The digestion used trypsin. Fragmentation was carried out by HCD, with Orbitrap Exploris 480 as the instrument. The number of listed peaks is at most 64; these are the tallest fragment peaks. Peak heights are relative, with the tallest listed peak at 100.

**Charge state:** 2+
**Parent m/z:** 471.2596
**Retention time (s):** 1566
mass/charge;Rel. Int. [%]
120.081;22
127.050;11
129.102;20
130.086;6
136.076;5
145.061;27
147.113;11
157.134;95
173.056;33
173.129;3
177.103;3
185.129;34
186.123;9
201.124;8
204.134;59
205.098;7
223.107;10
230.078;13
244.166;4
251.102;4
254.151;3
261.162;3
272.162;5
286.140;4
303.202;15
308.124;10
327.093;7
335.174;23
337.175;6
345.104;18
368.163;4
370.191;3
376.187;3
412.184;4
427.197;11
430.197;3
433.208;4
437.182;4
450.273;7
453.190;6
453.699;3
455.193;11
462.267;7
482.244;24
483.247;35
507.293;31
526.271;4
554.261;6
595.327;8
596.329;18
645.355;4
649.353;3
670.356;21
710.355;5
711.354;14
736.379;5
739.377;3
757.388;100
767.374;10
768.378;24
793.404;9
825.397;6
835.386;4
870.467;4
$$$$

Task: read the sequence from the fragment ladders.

The neutral mass is 940.505 Da for the 2+ precursor at m/z 471.2596.

Start at 19.018 (water plus a proton) and follow the y series from the C-terminus:
y1 147.113: +128.095 = K
y2 204.134: +57.021 = G
y3 303.202: +99.068 = V
y4 450.273: +147.071 = F
y5 507.293: +57.020 = G
y6 670.356: +163.063 = Y
y7 757.388: +87.032 = S
y8 870.467: +113.079 = L/I
Step from the last y ion to MH+: 71.04 = A

Reading from the N-terminal end, the b series starts at a proton (1.007):
b2 185.129: +184.122 = possibly A + L/I (order not shown)
b3 272.162: +87.033 = S

Peptide match ALSYGFVGK; calc. mass 940.502 Da. The ladders do not distinguish L from I.

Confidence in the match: near certain
Assigned peaks: 147.113 (y1); 204.134 (y2); 303.202 (y3); 450.273 (y4); 507.293 (y5); 254.151 (y5²⁺); 670.356 (y6); 757.388 (y7); 870.467 (y8); 185.129 (b2); 272.162 (b3); 129.102 (y1-H2O); 130.086 (y1-NH3); 186.123 (y2-H2O); 739.377 (y7-H2O); 370.191 (y7-H2O²⁺); 157.134 (a2); 244.166 (a3); 173.129 (internal LS-CO); 177.103 (internal GF-CO); 201.124 (internal LS); 205.098 (internal GF); 223.107 (internal SY-CO); 251.102 (internal SY); 308.124 (internal SYG); 368.163 (internal YGF); 455.193 (internal SYGF); 120.081 (Imm-F); 136.076 (Imm-Y)
Probable co-eluting peptide: DGGDIFMGK/2 at m/z 470.22, with 173.056 (b2); 230.078 (b3); 335.174 (y3); 345.104 (b4); 482.244 (y4); 595.327 (y5); 710.355 (y6); 767.374 (y7)